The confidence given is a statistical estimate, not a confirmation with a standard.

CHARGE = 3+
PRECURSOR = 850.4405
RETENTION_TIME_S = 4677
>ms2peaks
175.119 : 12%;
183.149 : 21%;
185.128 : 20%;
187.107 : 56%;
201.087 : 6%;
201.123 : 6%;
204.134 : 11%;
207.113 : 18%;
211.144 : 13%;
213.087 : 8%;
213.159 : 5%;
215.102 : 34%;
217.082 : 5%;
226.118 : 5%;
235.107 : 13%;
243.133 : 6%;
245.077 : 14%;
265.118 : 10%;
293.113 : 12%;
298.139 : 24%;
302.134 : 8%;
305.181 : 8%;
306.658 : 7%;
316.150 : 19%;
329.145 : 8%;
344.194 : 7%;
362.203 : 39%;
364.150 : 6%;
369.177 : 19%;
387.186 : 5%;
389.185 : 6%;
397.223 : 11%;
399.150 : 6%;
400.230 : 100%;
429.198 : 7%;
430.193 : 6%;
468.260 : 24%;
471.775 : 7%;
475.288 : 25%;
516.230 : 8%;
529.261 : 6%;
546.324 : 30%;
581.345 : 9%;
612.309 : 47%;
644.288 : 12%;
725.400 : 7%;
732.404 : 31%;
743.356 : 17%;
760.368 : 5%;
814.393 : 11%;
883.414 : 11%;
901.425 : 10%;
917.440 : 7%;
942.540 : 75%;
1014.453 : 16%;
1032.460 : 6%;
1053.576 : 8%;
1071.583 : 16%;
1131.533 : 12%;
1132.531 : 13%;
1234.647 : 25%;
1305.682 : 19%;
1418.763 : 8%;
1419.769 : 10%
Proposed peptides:
1. DVTAEQVASMVIAYEPIWAIGTGK (99%)
Mods: none; Mass error: +4.4 ppm; Explained intensity: 77%; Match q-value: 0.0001; Protein match: Triosephosphate isomerase (tpiA, C7GDN1); Protein positions: 153-176; Measured neutral mass: 2548.300 Da; Order not fixed by the main ion series: D1-V2, P16-I17, G23-K24
Peaks accounted for: int PI-CO at 183.149; int IA at 185.128; a2 at 187.107; int AE at 201.087; int VT at 201.123; y2 at 204.134; int AY-CO at 207.113; int PI at 211.144; int VI at 213.159; b2 at 215.102; int AY at 235.107; int YE-CO at 265.118; int YE at 293.113; b3-H2O at 298.139; int TAE at 302.134; y3 at 305.181; b3 at 316.150; int AEQ at 329.145; y4-H2O at 344.194; y4 at 362.203; int AYE at 364.150; b4-H2O at 369.177; b4 at 387.186; int VASM at 389.185; int PIW at 397.223; int TAEQ at 430.193; int PIWA at 468.260; y9^2 at 471.775; y5 at 475.288; b5 at 516.230; y6 at 546.324; int PIWAI at 581.345; b6 at 644.288; y7 at 732.404; b7 at 743.356; b8 at 814.393; b9-H2O at 883.414; b9 at 901.425; y9 at 942.540; b10-H2O at 1014.453; b10 at 1032.460; y10-H2O at 1053.576; y10 at 1071.583; b11 at 1131.533; b11 13C at 1132.531; y11 at 1234.647; y12 at 1305.682; y13 at 1418.763; y13 13C at 1419.769

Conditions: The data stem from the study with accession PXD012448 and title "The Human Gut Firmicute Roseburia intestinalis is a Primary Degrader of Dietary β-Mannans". Species: Roseburia intestinalis L1-82. Recorded for this sample: strain: L1-82; genome: PRJNA30005; medium: YCFA with 0.5% glucose; time: mid-exponential phase. Peptides were generated by digestion with trypsin. The fragmentation method was HCD, and the measurements were made on Q Exactive.